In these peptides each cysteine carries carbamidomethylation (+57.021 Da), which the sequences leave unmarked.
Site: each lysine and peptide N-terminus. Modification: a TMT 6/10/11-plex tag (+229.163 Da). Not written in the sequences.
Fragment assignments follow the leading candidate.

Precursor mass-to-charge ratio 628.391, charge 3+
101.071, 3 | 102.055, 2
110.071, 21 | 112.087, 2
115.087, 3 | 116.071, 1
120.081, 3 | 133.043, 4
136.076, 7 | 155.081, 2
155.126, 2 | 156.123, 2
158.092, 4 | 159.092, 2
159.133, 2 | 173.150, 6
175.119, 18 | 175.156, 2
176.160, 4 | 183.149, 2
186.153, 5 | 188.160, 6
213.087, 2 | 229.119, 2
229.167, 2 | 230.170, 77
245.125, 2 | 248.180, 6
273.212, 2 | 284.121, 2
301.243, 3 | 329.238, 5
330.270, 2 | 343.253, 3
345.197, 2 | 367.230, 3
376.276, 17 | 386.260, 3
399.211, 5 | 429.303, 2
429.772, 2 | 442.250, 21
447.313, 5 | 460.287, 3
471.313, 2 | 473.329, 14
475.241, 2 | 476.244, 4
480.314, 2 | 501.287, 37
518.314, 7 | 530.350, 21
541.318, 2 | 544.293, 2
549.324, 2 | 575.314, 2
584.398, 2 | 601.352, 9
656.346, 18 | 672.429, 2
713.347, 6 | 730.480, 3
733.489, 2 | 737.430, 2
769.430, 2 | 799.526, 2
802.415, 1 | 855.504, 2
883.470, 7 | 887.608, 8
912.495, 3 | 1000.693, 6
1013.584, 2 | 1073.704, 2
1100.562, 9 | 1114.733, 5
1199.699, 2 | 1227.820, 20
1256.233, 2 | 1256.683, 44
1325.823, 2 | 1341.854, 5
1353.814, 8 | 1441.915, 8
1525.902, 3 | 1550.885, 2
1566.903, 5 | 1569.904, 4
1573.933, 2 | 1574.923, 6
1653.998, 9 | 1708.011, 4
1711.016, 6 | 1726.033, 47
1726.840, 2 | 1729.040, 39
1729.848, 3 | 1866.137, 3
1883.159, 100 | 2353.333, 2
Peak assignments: 1883.159 [precursor], 230.170 [tag ion], 530.350 [y3], 442.250 [b2], 1227.820 [y7], 656.346 [b4], 376.276 [y1], 473.329 [y2], 1353.814 [b8], 1441.915 [y9], 887.608 [y4], 883.470 [b6], 1000.693 [y5], 1114.733 [y6], 1325.823 [y8-NH3], 769.430 [b5], 541.318 [b3]
Best hit: PDVDLNLKGPK (high, 99%)
Modifications: only the fixed ones; Bond coverage: 9 of 10; Cleavage: one end was not made by the enzyme; Residues the ladder does not order: P1-D2

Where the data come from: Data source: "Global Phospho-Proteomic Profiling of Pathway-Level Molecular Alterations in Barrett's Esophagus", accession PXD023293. Sample from Homo sapiens. Sample details: material: esophageal biopsy; multiplexed: Barrett's esophagus, paired adjacent normal and non-Barrett's control biopsies. Protein cleavage by trypsin. Data were collected on Q Exactive HF-X. The peak lists were processed by MaxQuant, which moves fragments of known charge to their 1+ m/z.